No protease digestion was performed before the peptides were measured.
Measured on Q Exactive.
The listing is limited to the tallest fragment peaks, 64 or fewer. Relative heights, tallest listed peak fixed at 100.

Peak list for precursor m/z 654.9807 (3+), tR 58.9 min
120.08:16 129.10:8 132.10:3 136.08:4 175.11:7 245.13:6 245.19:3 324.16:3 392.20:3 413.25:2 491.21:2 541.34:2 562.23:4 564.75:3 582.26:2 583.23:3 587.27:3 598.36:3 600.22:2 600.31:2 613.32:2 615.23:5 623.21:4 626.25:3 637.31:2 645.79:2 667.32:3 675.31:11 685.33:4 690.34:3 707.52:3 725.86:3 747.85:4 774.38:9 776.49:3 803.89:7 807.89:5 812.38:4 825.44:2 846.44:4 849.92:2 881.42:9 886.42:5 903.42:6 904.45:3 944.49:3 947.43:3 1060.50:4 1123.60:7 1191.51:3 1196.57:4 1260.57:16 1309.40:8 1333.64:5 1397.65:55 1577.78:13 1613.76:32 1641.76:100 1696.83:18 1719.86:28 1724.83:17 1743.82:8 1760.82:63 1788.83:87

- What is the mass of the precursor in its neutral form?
  1961.920 Da, the result of (m/z minus 1.00728) times 3.

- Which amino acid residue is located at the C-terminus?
  Glycine [G].

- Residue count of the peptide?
  Number of residues: 16.

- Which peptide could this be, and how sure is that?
  ERM[+15.9949]EIVELEDHPFFVG
Chance of being right: 0.99

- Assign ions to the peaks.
  120.08  immonium F
175.11  y_2
245.13  internal-PF
392.20  internal-PFF
562.23  b_4
675.31  b_5
747.85  b_12++
774.38  b_6
812.38  b_13-H2O++
903.42  b_7
947.43  y_8
1060.50  y_9
1260.57  b_10
1333.64  b_11-CH4SO
1397.65  b_11
1613.76  a_13
1641.76  b_13
1724.83  b_14-CH4SO
1760.82  a_14
1788.83  b_14